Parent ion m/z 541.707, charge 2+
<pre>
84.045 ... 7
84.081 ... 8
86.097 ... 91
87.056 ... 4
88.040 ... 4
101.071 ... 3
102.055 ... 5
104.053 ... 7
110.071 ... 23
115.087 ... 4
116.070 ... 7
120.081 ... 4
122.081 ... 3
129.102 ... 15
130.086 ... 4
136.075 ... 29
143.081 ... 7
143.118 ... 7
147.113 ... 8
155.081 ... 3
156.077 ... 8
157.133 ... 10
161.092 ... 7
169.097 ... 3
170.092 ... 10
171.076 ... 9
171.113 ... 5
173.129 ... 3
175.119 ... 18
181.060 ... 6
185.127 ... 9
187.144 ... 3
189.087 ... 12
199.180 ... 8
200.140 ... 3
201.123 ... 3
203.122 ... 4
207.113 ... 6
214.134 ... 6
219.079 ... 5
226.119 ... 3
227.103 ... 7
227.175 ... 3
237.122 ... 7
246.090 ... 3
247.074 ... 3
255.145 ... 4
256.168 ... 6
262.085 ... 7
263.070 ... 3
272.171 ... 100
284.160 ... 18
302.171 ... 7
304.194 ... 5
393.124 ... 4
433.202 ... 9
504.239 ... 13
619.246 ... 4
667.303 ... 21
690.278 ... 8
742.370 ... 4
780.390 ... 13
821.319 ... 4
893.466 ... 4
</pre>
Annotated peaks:
87.06 → a1
88.04 → immonium D
104.05 → immonium M
175.12 → y1
255.15 → y2-17
262.09 → b2
272.17 → y2
393.12 → b3
619.25 → y5
690.28 → y6
821.32 → y7
Interpretation: NM(+15.99)MAAC(+58.01)DPR (tentative); alternatively NMM(+15.99)AAC(+58.01)DPR (tentative)
Observed mass: 1081.399 Da
Looks chimeric with: STILYAGNDK (2+), giving y1 147.11, b2 189.09, b3 302.17, y4 433.20, y5 504.24, y6 667.30, y7 780.39, y8 893.47

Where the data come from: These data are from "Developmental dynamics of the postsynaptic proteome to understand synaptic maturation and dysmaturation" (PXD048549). The study's record names Callithrix jacchus and Mus musculus. Conditions of this sample: health: normal; time: adult; extract: postsynaptic density fraction. Digested with trypsin. The instrument in this experiment was Q Exactive HF-X; ions were fragmented by HCD.